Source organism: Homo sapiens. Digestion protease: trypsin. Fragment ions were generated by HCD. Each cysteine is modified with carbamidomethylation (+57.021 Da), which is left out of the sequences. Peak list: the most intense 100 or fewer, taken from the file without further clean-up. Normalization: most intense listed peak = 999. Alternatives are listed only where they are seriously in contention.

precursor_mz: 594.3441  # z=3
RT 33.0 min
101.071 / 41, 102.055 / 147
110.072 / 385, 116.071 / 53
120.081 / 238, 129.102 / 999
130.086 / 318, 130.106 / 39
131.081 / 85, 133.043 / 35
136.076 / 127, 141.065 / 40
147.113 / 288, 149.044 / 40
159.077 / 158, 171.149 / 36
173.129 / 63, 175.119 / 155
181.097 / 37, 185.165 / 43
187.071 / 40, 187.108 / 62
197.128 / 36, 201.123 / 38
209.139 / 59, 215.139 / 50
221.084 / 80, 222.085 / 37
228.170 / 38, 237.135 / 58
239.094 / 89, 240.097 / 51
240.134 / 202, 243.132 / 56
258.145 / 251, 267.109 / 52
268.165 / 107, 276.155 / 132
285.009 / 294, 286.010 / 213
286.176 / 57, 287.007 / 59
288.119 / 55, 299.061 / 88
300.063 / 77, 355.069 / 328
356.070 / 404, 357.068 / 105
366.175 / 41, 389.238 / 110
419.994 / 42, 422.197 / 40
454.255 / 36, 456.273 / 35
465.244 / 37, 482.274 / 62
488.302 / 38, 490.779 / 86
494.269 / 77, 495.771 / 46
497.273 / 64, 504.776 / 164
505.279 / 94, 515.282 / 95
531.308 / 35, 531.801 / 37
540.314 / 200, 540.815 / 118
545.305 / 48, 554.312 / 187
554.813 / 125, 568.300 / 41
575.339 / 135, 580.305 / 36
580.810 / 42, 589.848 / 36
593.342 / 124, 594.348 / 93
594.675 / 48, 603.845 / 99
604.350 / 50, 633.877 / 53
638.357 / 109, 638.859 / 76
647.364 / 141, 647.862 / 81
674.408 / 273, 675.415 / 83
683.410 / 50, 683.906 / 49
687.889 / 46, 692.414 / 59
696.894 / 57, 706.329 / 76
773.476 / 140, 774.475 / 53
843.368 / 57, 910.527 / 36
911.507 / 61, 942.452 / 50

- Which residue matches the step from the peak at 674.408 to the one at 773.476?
  The step is 99.068; valine (V) has residue mass 99.068 and matches it.

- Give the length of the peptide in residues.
  Number of residues: 16.

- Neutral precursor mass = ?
  Using (m/z − 1.00728) × 3, the mass is 1780.010 Da.

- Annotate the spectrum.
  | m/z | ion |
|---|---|
| 147.113 | y1 +K |
| 276.155 | y2 +E |
| 389.238 | y3 +L |
| 488.302 | y4 +V |
| 575.339 | y5 +S |
| 674.408 | y6 +V |
| 773.476 | y7 +V |
| 910.527 | y8 +H |
| 633.877 | y11 2+ +KVE |
| 683.410 | y12 2+ +V |
| 159.077 | b2 +TG |
| 288.119 | b3 +E |
| 515.282 | b5 +KV |
| 258.145 | b5 2+ |
| 504.776 | b9 2+ |
| 554.312 | b10 2+ +V |
| 603.845 | b11 2+ +V |
| 647.364 | b12 2+ +S |
| 696.894 | b13 2+ +V |
| 129.102 | y1-H2O |
| 130.086 | y1-NH3 |
| 141.065 | b2-H2O |
| 497.273 | b5-H2O |
| 495.771 | b9-H2O 2+ |
| 545.305 | b10-H2O 2+ |
| 638.357 | b12-H2O 2+ |
| 687.889 | b13-H2O 2+ |
| 131.081 | a2 |
| 594.348 | precursor 3+ |
| 268.165 | int(VVS-H2O) |
| 286.176 | int(VVS) |
| 366.175 | int(VEH) |
| 465.244 | int(VEHV) |
| 494.269 | int(KVEH) |
| 102.055 | E immonium |
| 110.072 | H immonium |
| 130.106 | y1-H2O isotope |
| 505.279 | b9 2+ isotope |
| 554.813 | b10 2+ isotope |
| 604.350 | b11 2+ isotope |
| 638.859 | b12-H2O 2+ isotope |
| 647.862 | b12 2+ isotope |
| 675.415 | y6 isotope |
| 683.906 | y12 2+ isotope |
| 774.475 | y7 isotope |

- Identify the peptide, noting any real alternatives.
  1. TGEKVKVEHVVSVLEK: secure

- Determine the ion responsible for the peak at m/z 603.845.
  Identity of m/z 603.845: b11 2+ - the first 11 residues (TGEKVKVEHVV), charge 2+.

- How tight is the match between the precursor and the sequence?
  The calculated value is m/z 594.3438, and the resulting error is +0.6 ppm.